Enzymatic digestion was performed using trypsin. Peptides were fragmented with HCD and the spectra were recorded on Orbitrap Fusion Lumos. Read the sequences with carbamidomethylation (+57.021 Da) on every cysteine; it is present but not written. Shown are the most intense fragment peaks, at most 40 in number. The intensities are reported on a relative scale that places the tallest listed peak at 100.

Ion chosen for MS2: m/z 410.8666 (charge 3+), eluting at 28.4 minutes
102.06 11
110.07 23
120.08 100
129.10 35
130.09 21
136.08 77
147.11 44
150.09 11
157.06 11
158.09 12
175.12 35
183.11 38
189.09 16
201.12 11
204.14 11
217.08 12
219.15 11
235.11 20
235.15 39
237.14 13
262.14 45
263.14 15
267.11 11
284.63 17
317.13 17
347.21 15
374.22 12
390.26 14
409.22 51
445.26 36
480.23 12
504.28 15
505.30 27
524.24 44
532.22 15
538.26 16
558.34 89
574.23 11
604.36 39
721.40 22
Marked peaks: y1 +K at 147.11, y2 +D at 262.14, y3 +F at 409.22, y4 +D at 524.24, b4 at 480.23, y1-H2O at 129.10, y1-NH3 at 130.09, Imm-E at 102.06, Imm-H at 110.07, Imm-F at 120.08
Leading candidate: NVHEQVDFDK
Conf.: high
Modifications: none
Chemical formula: C53H79N15O19
Mass error: +8.4 ppm
Intensity explained: 36%
Backbone bonds with an ion: 5 of 9